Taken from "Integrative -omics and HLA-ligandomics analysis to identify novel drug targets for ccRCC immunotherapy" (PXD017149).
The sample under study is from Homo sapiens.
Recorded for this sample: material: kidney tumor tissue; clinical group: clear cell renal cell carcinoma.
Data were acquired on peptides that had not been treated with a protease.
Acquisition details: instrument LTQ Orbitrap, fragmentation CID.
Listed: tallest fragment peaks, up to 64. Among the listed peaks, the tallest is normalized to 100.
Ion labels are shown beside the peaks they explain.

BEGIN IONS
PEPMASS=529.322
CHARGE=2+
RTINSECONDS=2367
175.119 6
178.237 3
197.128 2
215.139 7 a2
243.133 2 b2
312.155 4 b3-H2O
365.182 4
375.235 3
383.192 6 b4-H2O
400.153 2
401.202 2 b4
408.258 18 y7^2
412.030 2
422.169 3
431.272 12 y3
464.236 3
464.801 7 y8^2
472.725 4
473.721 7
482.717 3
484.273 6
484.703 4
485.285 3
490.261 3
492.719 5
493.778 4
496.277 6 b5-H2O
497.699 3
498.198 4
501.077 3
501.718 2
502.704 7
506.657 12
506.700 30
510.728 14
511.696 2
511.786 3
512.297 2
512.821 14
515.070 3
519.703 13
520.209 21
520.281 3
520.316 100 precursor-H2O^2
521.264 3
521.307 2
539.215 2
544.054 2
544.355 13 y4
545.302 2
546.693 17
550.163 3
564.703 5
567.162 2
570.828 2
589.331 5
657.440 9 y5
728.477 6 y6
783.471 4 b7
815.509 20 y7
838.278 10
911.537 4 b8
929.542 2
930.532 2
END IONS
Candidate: EISALIRQK, probability 99%
PTMs: none; Order not shown by the fragments: none